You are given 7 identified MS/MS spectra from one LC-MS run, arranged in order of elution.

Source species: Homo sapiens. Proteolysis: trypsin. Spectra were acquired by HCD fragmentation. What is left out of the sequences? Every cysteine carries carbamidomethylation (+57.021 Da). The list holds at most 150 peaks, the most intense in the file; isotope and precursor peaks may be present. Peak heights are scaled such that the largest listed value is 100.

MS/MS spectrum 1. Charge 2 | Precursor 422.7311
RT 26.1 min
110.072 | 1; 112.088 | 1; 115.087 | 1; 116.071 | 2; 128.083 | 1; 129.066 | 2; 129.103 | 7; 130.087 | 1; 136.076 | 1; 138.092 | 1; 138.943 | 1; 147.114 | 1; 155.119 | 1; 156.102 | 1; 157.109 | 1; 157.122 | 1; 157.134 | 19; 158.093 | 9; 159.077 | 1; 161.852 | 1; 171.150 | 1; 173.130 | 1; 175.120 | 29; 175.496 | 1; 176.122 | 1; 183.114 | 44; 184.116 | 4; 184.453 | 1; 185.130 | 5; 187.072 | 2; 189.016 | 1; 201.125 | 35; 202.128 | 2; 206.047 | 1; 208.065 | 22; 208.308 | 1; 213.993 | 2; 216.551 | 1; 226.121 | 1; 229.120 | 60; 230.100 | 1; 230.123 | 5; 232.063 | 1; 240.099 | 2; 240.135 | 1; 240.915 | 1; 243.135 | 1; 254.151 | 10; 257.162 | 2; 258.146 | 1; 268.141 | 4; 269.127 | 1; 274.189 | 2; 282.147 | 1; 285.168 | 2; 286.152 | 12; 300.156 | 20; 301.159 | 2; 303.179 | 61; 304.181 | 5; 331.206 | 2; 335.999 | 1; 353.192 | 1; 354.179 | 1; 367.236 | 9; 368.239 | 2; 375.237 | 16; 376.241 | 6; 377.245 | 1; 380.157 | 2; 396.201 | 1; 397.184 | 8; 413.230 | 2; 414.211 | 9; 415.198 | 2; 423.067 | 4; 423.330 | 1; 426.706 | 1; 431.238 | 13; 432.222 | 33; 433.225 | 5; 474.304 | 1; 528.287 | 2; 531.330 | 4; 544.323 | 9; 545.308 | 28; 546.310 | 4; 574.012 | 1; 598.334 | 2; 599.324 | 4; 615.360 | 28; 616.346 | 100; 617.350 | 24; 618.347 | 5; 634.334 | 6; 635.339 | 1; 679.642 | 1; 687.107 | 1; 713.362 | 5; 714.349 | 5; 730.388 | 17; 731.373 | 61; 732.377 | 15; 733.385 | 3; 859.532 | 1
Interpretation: LDALQ(+0.98)QR
Posterior probability: 99%
Assigned peaks: 175.12 is y1 +R, 303.18 is y2 +Q, 432.22 is y3 +Q(+0.98), 545.31 is y4 +L, 616.35 is y5 +A, 731.37 is y6 +D, 229.12 is b2 +LD, 300.16 is b3 +A, 157.11 is y1-H2O, 158.09 is y1-NH3, 285.17 is y2-H2O, 286.15 is y2-NH3, 414.21 is y3-H2O, 415.20 is y3-NH3, 599.32 is y5-NH3, 713.36 is y6-H2O, 714.35 is y6-NH3, 282.15 is b3-H2O, 201.13 is a2, 157.13 is internal AL-CO, 159.08 is internal DA-CO, 185.13 is internal AL, 187.07 is internal DA, 243.14 is internal LQ(+0.98), 112.09 is imm(R-NH3), 176.12 is y1 M+1, 202.13 is a2 M+1, 230.12 is b2 M+1, 301.16 is b3 M+1, 304.18 is y2 M+1, 433.23 is y3 M+1, 546.31 is y4 M+1, 617.35 is y5 M+1, 732.38 is y6 M+1, 733.39 is y6 M+2

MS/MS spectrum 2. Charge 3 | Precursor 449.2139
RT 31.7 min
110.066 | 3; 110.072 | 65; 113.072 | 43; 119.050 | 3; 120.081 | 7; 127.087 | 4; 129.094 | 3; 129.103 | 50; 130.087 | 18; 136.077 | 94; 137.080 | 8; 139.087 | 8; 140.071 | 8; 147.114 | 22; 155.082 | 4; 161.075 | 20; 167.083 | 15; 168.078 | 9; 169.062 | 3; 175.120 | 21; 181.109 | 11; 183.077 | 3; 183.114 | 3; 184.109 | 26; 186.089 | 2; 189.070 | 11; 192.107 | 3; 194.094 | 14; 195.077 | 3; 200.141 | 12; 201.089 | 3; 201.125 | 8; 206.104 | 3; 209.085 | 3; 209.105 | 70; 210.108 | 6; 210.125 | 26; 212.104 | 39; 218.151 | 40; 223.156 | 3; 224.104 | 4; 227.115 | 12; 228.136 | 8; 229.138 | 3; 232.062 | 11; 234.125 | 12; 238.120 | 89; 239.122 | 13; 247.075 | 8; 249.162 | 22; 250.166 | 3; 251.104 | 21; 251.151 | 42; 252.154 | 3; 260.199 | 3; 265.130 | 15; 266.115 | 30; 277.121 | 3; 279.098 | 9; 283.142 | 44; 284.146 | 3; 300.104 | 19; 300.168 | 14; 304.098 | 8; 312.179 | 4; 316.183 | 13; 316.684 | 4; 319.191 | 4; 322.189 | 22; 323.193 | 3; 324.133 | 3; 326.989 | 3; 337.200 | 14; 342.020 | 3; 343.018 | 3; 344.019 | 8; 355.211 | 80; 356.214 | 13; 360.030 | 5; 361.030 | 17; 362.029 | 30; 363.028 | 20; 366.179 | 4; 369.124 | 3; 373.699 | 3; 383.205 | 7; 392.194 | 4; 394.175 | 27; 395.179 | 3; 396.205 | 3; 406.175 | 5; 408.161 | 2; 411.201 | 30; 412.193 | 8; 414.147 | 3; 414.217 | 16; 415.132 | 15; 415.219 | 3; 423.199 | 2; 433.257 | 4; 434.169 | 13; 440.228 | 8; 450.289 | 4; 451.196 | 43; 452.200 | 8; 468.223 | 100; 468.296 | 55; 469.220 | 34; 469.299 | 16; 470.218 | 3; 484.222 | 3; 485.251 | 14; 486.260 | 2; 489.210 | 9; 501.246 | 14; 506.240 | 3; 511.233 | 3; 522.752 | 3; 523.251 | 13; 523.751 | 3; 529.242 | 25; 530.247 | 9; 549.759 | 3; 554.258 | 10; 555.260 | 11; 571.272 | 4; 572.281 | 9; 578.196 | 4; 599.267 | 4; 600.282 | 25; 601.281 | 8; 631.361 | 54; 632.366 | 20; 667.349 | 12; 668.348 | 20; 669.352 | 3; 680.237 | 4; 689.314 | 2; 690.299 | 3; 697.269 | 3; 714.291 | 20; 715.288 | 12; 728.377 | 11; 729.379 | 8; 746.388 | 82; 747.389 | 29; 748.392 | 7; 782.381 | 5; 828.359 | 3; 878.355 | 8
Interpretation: (-17.03)-QTAQGMDYLHAK
Posterior probability: 99%
Assigned peaks: 147.11 is y1 +K, 218.15 is y2 +A, 355.21 is y3 +H, 468.30 is y4 +L, 631.36 is y5 +Y, 316.18 is y5^2+, 746.39 is y6 +D, 373.70 is y6^2+, 129.10 is y1-H2O, 130.09 is y1-NH3, 200.14 is y2-H2O, 201.13 is y2-NH3, 337.20 is y3-H2O, 728.38 is y6-H2O, 522.75 is y9-H2O^2+, 195.08 is b2-H2O, 266.12 is b3-H2O, 394.18 is b4-H2O, 451.20 is b5-H2O, 697.27 is b7-H2O, 304.10 is internal GMD, 322.19 is internal LHA, 414.22 is internal YLH, 485.25 is internal YLHA, 529.24 is internal DYLH, 110.07 is imm(H), 136.08 is imm(Y), 137.08 is imm(Y) M+1, 316.68 is y5^2+ M+1, 323.19 is internal LHA M+1, 356.21 is y3 M+1, 395.18 is b4-H2O M+1, 415.22 is internal YLH M+1, 452.20 is b5-H2O M+1, 469.30 is y4 M+1, 530.25 is internal DYLH M+1, 632.37 is y5 M+1, 729.38 is y6-H2O M+1, 747.39 is y6 M+1, 748.39 is y6 M+2

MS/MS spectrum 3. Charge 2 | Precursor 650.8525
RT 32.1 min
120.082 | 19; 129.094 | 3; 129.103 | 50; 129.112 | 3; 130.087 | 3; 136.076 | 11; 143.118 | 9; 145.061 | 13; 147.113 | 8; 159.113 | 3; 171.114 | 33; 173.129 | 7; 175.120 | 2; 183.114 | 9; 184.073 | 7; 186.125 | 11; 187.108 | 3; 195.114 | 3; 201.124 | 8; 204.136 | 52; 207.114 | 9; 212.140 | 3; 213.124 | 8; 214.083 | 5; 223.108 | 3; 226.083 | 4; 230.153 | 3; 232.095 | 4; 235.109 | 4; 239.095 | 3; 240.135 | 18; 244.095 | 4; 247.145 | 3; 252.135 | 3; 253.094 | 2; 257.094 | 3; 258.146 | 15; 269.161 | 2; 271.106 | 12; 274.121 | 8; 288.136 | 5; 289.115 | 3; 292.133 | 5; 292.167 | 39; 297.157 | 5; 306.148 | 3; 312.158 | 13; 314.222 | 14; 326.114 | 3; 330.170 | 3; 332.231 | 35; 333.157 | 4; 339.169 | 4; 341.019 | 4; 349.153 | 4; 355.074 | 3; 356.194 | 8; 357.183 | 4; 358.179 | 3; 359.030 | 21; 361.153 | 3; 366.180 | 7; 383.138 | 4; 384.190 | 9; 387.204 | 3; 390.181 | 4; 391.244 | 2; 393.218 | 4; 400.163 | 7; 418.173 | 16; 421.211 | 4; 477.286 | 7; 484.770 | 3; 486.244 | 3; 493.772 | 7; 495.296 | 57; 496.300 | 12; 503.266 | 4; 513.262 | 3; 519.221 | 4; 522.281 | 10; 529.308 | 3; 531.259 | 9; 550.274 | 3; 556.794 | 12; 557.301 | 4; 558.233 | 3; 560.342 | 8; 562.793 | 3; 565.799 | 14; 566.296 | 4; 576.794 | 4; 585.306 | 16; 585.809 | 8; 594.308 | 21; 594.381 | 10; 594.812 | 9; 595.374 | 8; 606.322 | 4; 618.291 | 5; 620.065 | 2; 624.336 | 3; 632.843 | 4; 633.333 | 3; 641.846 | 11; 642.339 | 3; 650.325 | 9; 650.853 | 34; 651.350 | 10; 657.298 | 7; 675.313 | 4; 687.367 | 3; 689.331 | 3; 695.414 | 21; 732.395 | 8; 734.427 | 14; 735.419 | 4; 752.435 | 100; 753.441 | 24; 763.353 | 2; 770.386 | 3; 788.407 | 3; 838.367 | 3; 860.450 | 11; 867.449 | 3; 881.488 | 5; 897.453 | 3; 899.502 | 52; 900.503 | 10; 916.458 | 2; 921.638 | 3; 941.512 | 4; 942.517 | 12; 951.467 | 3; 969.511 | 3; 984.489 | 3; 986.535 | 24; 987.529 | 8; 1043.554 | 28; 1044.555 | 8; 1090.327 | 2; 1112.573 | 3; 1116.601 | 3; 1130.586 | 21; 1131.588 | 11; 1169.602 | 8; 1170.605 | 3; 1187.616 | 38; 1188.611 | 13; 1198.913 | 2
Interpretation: IGSGSFGTVYKGK
Posterior probability: 99%
Assigned peaks: 147.11 is y1 +K, 204.14 is y2 +G, 332.23 is y3 +K, 495.30 is y4 +Y, 695.41 is y6 +TV, 752.44 is y7 +G, 899.50 is y8 +F, 986.54 is y9 +S, 493.77 is y9^2+, 1043.55 is y10 +G, 522.28 is y10^2+, 1130.59 is y11 +S, 565.80 is y11^2+, 1187.62 is y12 +G, 594.31 is y12^2+, 171.11 is b2 +IG, 258.15 is b3 +S, 129.10 is y1-H2O, 130.09 is y1-NH3, 186.13 is y2-H2O, 187.11 is y2-NH3, 314.22 is y3-H2O, 477.29 is y4-H2O, 734.43 is y7-H2O, 881.49 is y8-H2O, 969.51 is y9-NH3, 484.77 is y9-H2O^2+, 1112.57 is y11-H2O, 556.79 is y11-H2O^2+, 1169.60 is y12-H2O, 585.31 is y12-H2O^2+, 240.14 is b3-H2O, 297.16 is b4-H2O, 384.19 is b5-H2O, 531.26 is b6-H2O, 689.33 is b8-H2O, 951.47 is b10-H2O, 143.12 is a2, 230.15 is a3, 641.85 is prec-H2O^2+, 642.34 is prec-NH3^2+, 650.85 is prec^2+, 145.06 is internal GS, 173.13 is internal TV-CO, 183.11 is internal TV-H2O, 201.12 is internal TV, 207.11 is internal SF-CO, 214.08 is internal SGS-H2O, 232.10 is internal SGS, 235.11 is internal SF, 274.12 is internal GSF-H2O, 288.14 is internal FGT-H2O, 289.12 is internal GSGS, 292.13 is internal GSF, 292.17 is internal YK, 306.15 is internal FGT, 349.15 is internal GSFG, 421.21 is internal GTVY, 120.08 is imm(F), 136.08 is imm(Y), 496.30 is y4 M+1, 557.30 is y11-H2O^2+ M+1, 566.30 is y11^2+ M+1, 585.81 is y12-H2O^2+ M+1, 594.81 is y12^2+ M+1, 651.35 is prec^2+ M+1, 753.44 is y7 M+1, 900.50 is y8 M+1, 987.53 is y9 M+1, 1044.56 is y10 M+1, 1131.59 is y11 M+1, 1170.61 is y12-H2O M+1, 1188.61 is y12 M+1

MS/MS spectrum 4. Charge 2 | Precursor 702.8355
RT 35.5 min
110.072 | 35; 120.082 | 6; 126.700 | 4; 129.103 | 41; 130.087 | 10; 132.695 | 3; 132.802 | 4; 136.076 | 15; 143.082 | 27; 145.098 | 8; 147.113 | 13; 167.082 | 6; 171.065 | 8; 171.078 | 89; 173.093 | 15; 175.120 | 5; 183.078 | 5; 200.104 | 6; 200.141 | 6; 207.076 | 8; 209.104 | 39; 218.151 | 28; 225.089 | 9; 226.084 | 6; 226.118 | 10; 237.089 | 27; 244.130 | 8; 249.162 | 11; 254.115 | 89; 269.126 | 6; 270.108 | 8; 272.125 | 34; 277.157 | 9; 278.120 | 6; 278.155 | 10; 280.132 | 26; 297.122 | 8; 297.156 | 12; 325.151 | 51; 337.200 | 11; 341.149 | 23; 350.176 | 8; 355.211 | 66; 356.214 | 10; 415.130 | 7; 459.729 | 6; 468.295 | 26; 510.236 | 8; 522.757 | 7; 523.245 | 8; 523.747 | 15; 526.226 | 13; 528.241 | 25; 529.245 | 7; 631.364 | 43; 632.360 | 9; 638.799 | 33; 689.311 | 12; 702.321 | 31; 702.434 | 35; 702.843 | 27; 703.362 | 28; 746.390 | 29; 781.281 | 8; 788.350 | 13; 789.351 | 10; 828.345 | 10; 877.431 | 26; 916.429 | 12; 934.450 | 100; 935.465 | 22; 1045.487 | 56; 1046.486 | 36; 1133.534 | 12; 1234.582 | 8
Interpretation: (+42.01)-QTAQGMDYLHAK
Posterior probability: 99%
Assigned peaks: 147.11 is y1 +K, 218.15 is y2 +A, 355.21 is y3 +H, 468.30 is y4 +L, 631.36 is y5 +Y, 746.39 is y6 +D, 877.43 is y7 +M, 934.45 is y8 +G, 1133.53 is y10 +AQ, 1234.58 is y11 +T, 171.08 is b1 +(+42.01)-Q, 272.13 is b2 +T, 528.24 is b5 +AQG, 129.10 is y1-H2O, 130.09 is y1-NH3, 200.14 is y2-H2O, 337.20 is y3-H2O, 916.43 is y8-H2O, 1045.49 is y9-NH3, 522.76 is y9-H2O^2+, 523.25 is y9-NH3^2+, 254.12 is b2-H2O, 325.15 is b3-H2O, 510.24 is b5-H2O, 143.08 is a1, 244.13 is a2, 145.10 is internal TA-CO, 173.09 is internal TA, 200.10 is internal AQ, 209.10 is internal HA, 249.16 is internal YL-CO, 277.16 is internal YL, 529.25 is internal DYLH, 110.07 is imm(H), 136.08 is imm(Y), 356.21 is y3 M+1, 1046.49 is y9-NH3 M+1

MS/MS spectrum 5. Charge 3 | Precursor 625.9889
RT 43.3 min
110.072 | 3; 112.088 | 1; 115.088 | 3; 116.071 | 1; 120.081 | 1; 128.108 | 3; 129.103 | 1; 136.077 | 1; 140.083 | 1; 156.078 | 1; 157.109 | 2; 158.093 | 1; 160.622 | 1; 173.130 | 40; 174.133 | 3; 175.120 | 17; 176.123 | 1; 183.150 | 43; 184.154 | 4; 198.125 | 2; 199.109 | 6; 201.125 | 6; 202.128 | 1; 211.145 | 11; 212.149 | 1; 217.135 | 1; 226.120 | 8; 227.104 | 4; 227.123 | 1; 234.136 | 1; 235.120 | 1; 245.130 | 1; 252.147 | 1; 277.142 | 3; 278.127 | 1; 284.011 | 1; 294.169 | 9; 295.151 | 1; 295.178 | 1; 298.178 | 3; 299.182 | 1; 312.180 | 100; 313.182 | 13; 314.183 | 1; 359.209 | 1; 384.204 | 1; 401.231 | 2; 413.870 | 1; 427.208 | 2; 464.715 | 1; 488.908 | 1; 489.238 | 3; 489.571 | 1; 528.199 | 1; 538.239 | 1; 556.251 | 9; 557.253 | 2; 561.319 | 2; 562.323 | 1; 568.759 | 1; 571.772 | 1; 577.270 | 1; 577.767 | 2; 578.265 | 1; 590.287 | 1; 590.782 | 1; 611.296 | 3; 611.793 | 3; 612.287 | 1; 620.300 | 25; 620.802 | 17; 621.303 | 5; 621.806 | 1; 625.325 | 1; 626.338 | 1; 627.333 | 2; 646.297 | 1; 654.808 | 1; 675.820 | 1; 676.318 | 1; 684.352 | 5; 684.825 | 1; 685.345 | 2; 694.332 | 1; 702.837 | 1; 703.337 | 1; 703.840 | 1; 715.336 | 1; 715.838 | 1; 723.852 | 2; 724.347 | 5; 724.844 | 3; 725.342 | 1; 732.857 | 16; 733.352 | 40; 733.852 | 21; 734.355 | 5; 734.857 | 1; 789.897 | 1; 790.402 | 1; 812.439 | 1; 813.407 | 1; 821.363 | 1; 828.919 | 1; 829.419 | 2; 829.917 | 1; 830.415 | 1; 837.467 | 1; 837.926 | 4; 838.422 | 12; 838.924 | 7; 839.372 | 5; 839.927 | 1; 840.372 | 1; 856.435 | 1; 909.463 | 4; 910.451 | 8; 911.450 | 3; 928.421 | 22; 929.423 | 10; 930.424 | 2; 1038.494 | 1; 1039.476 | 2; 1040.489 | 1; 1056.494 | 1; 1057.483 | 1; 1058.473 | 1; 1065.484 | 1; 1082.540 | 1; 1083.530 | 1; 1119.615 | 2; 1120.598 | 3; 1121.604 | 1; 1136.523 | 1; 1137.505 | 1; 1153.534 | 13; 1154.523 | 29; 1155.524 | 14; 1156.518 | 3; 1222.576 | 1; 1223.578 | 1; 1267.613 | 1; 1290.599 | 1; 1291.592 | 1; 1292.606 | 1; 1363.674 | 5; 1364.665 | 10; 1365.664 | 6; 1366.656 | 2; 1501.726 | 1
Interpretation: SIPIPQ(+0.98)PFRPADEDHR
Posterior probability: 98%
Assigned peaks: 175.12 is y1 +R, 312.18 is y2 +H, 427.21 is y3 +D, 556.25 is y4 +E, 839.37 is y7 +PAD, 571.77 is y9^2+ +FR, 620.30 is y10^2+ +P, 684.83 is y11^2+ +Q(+0.98), 733.35 is y12^2+ +P, 789.90 is y13^2+ +I, 838.42 is y14^2+ +P, 201.13 is b2 +SI, 298.18 is b3 +P, 157.11 is y1-H2O, 158.09 is y1-NH3, 294.17 is y2-H2O, 295.15 is y2-NH3, 538.24 is y4-H2O, 821.36 is y7-H2O, 489.24 is y8-H2O^2+, 1222.58 is y10-NH3, 611.30 is y10-H2O^2+, 611.79 is y10-NH3^2+, 675.82 is y11-H2O^2+, 724.35 is y12-H2O^2+, 829.42 is y14-H2O^2+, 173.13 is a2, 183.15 is internal IP-CO, 199.11 is internal PQ(+0.98)-CO, 211.15 is internal IP, 217.14 is internal PF-CO, 227.10 is internal PQ(+0.98), 245.13 is internal PF, 401.23 is internal PFR, 528.20 is internal PADED, 627.33 is internal PQ(+0.98)PFR, 684.35 is internal PFRPAD, 110.07 is imm(H), 112.09 is imm(R-NH3), 120.08 is imm(F), 174.13 is a2 M+1, 176.12 is y1 M+1, 184.15 is internal IP-CO M+1, 202.13 is b2 M+1, 212.15 is internal IP M+1, 299.18 is b3 M+1, 313.18 is y2 M+1, 314.18 is y2 M+2, 557.25 is y4 M+1, 620.80 is y10^2+ M+1, 621.30 is y10^2+ M+2, 621.81 is y10^2+ M+3, 676.32 is y11-H2O^2+ M+1, 724.84 is y12-H2O^2+ M+1, 725.34 is y12-H2O^2+ M+2, 733.85 is y12^2+ M+1, 734.36 is y12^2+ M+2, 734.86 is y12^2+ M+3, 790.40 is y13^2+ M+1, 829.92 is y14-H2O^2+ M+1, 830.42 is y14-H2O^2+ M+2, 838.92 is y14^2+ M+1, 840.37 is y7 M+1, 1223.58 is y10-NH3 M+1

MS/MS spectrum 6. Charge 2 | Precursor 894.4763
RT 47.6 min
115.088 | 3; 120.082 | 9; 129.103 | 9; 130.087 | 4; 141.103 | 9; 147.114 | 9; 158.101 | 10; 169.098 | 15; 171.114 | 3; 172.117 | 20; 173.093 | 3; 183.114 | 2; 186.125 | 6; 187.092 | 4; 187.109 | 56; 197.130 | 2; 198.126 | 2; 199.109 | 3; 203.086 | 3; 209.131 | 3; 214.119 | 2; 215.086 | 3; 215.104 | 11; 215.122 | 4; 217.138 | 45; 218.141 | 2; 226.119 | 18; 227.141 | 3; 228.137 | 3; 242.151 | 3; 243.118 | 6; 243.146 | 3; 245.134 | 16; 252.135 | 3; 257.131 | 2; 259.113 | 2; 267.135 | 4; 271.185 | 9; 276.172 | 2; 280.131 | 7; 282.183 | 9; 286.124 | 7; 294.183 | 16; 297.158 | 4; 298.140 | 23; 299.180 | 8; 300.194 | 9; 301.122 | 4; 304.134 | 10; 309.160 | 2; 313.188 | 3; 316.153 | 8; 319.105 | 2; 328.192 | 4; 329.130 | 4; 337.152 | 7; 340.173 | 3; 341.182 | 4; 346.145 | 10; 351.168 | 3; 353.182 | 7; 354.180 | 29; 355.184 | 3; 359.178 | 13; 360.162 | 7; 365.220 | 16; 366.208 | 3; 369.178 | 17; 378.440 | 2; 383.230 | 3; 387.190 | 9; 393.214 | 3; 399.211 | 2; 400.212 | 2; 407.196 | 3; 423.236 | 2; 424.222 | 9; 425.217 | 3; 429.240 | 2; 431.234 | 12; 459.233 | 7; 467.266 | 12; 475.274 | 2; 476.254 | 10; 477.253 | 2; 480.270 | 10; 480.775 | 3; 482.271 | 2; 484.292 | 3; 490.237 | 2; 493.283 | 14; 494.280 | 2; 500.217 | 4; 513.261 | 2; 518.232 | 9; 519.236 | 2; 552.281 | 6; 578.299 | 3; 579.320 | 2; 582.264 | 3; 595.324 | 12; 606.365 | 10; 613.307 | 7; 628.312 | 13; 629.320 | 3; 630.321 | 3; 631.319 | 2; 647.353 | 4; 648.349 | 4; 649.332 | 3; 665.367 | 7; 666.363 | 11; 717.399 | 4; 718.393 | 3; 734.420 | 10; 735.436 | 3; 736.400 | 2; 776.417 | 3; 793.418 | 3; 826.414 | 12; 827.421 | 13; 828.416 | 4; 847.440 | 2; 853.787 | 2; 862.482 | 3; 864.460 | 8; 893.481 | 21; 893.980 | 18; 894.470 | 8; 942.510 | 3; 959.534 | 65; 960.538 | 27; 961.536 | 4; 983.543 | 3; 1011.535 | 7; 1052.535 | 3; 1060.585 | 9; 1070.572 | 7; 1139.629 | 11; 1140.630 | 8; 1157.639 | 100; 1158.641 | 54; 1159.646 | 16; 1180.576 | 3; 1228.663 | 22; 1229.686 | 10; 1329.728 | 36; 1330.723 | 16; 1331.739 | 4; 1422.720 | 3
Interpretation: MLN(+0.98)VTAPTPQQLQAFK
Posterior probability: 99%
Assigned peaks: 147.11 is y1 +K, 294.18 is y2 +F, 365.22 is y3 +A, 493.28 is y4 +Q, 606.37 is y5 +L, 734.42 is y6 +Q, 862.48 is y7 +Q, 959.53 is y8 +P, 480.27 is y8^2+, 1060.59 is y9 +T, 1157.64 is y10 +P, 579.32 is y10^2+, 1228.66 is y11 +A, 1329.73 is y12 +T, 665.37 is y12^2+, 245.13 is b2 +ML, 360.16 is b3 +N(+0.98), 459.23 is b4 +V, 129.10 is y1-H2O, 130.09 is y1-NH3, 276.17 is y2-H2O, 476.25 is y4-NH3, 717.40 is y6-NH3, 942.51 is y8-NH3, 1139.63 is y10-H2O, 613.31 is b6-H2O, 217.14 is a2, 431.23 is a4, 141.10 is internal AP-CO, 169.10 is internal AP, 171.11 is internal PT-CO, 173.09 is internal TA, 187.11 is internal N(+0.98)V-CO, 198.13 is internal PQ-CO, 199.11 is internal PT, 215.10 is internal N(+0.98)V, 226.12 is internal PQ, 242.15 is internal QL, 298.14 is internal N(+0.98)VT-H2O, 313.19 is internal LQA, 316.15 is internal N(+0.98)VT, 328.19 is internal LN(+0.98)V, 354.18 is internal PQQ, 387.19 is internal N(+0.98)VTA, 424.22 is internal PTPQ, 429.24 is internal LN(+0.98)VT, 467.27 is internal PQQL, 552.28 is internal PTPQQ, 595.32 is internal PQQLQ, 666.36 is internal PQQLQA, 120.08 is imm(F), 218.14 is a2 M+1, 355.18 is internal PQQ M+1, 477.25 is y4-NH3 M+1, 480.78 is y8^2+ M+1, 960.54 is y8 M+1, 961.54 is y8 M+2, 1140.63 is y10-H2O M+1, 1158.64 is y10 M+1, 1159.65 is y10 M+2, 1330.72 is y12 M+1

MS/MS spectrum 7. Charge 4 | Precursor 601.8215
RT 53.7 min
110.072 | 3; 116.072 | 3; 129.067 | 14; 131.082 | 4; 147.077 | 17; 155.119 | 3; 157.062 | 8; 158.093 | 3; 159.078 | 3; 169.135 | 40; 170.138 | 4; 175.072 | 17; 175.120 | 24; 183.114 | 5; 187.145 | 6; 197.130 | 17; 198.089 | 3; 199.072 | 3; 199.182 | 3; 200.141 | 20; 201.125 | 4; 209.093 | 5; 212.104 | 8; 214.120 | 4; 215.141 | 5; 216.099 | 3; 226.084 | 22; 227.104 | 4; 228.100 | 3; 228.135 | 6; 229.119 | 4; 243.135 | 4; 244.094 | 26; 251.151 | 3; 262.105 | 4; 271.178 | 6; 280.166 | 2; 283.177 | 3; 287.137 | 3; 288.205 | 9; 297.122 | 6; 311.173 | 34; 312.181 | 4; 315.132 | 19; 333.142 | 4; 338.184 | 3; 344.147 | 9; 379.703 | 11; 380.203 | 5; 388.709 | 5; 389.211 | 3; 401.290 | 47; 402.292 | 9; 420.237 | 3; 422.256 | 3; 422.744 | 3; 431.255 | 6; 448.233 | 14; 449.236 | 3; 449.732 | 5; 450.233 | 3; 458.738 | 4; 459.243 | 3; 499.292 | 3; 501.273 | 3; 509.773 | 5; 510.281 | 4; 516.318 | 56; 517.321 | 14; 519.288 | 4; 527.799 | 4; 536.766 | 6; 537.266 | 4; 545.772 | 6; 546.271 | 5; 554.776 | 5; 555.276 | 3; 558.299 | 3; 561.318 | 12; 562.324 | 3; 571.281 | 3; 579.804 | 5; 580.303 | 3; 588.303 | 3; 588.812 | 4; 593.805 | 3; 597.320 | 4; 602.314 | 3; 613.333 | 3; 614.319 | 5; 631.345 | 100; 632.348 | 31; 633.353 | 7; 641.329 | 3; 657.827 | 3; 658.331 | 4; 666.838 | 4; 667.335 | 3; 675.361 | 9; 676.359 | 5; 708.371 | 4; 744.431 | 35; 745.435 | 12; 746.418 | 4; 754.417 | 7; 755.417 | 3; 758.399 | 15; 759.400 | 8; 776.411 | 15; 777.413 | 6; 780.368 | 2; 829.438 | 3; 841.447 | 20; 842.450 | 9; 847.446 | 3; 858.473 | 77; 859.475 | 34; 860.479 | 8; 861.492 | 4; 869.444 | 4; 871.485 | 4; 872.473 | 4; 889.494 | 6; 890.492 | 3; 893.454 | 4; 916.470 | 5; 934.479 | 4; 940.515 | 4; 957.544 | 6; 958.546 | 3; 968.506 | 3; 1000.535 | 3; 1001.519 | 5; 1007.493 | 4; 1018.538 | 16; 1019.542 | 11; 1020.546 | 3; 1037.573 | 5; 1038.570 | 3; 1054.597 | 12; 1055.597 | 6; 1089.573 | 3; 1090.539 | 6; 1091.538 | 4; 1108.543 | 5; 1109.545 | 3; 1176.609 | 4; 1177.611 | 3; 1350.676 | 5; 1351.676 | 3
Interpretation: SSSAPNVHINTIEPVNIDDLIR
Posterior probability: 99%
Assigned peaks: 175.12 is y1 +R, 288.21 is y2 +I, 401.29 is y3 +L, 516.32 is y4 +D, 631.35 is y5 +D, 744.43 is y6 +I, 858.47 is y7 +N, 957.54 is y8 +V, 1054.60 is y9 +P, 527.80 is y9^2+, 175.07 is b2 +SS, 262.11 is b3 +S, 333.14 is b4 +A, 780.37 is b8, 893.45 is b9 +I, 1007.49 is b10 +N, 1108.54 is b11 +T, 554.78 is b11^2+, 1350.68 is b13 +IE, 158.09 is y1-NH3, 271.18 is y2-NH3, 499.29 is y4-NH3, 613.33 is y5-H2O, 614.32 is y5-NH3, 841.45 is y7-NH3, 940.52 is y8-NH3, 1037.57 is y9-NH3, 519.29 is y9-NH3^2+, 872.47 is y15-H2O^2+, 157.06 is b2-H2O, 244.09 is b3-H2O, 315.13 is b4-H2O, 1090.54 is b11-H2O, 545.77 is b11-H2O^2+, 666.84 is b13-H2O^2+, 147.08 is a2, 597.32 is prec-H2O^4+, 131.08 is internal SA-CO, 159.08 is internal SA, 169.14 is internal PV-CO, 187.15 is internal TI-CO, 197.13 is internal PV, 198.09 is internal NT-H2O, 200.14 is internal IN-CO, 201.13 is internal ID-CO, 209.09 is internal EP-H2O, 212.10 is internal PN, 214.12 is internal NV, 215.14 is internal TI, 216.10 is internal NT, 227.10 is internal EP, 228.14 is internal IN, 229.12 is internal ID, 243.14 is internal IE, 251.15 is internal HI, 311.17 is internal PNV, 344.15 is internal IDD, 448.23 is internal PNVH, 561.32 is internal PNVHI, 675.36 is internal PNVHIN, 110.07 is imm(H), 170.14 is internal PV-CO M+1, 402.29 is y3 M+1, 449.24 is internal PNVH M+1, 517.32 is y4 M+1, 546.27 is b11-H2O^2+ M+1, 555.28 is b11^2+ M+1, 562.32 is internal PNVHI M+1, 632.35 is y5 M+1, 633.35 is y5 M+2, 667.34 is b13-H2O^2+ M+1, 676.36 is internal PNVHIN M+1, 745.44 is y6 M+1, 842.45 is y7-NH3 M+1, 859.48 is y7 M+1, 860.48 is y7 M+2, 958.55 is y8 M+1, 1038.57 is y9-NH3 M+1, 1055.60 is y9 M+1, 1091.54 is b11-H2O M+1, 1109.55 is b11 M+1, 1351.68 is b13 M+1